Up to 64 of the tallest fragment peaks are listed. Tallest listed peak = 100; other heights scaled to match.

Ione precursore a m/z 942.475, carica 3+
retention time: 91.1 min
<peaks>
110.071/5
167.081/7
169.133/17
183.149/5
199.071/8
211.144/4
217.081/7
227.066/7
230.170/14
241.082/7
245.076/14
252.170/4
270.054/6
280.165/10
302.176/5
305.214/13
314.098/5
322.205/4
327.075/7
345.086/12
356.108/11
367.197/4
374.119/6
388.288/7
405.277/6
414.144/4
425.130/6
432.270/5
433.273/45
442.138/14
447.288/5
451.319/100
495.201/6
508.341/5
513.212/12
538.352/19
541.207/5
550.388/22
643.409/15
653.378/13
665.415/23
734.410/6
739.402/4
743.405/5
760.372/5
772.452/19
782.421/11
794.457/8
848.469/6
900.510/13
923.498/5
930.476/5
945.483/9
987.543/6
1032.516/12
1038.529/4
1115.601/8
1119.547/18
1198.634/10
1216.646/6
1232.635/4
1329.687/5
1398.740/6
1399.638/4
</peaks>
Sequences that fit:
1) [TMTpro]-QPLEQSQTIS[Phospho]PLSSYEDSK[TMTpro] (high, 98%)
Modified residues: a TMTpro tag on the N-terminus, phosphorylation on S10 and a TMTpro tag on K19
Order not fixed by the main ion series: P2-L3, I9-S10
Annotated peaks: 451.319 y1, 433.273 b1, 772.452 b4, 538.352 y2, 1119.547 y7, 643.409 b3, 245.076 int. ED, 900.510 b5, 653.378 y3, 305.214 whole tag, 1032.516 y6, 782.421 y4, 1198.634 b8-H2O, 945.483 y5, 1115.601 b7, 217.081 int. ED-CO, 227.066 int. ED-H2O, 987.543 b6, 1216.646 b8, 405.277 a1, 1329.687 y9, 183.149 int. PL-CO, 1232.635 y8, 211.144 int. PL

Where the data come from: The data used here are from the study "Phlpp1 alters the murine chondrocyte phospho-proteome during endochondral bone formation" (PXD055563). Derived from Mus musculus. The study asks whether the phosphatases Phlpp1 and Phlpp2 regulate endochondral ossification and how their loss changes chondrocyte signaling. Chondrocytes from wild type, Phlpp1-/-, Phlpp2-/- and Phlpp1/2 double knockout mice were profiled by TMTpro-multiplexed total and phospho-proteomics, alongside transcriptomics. Recorded for this sample: material: chondrocytes; extract: phosphopeptide enriched (Fe-NTA); fraction: 04. Protease for the digest: trypsin. Mass spectrometer used: Orbitrap Fusion Lumos.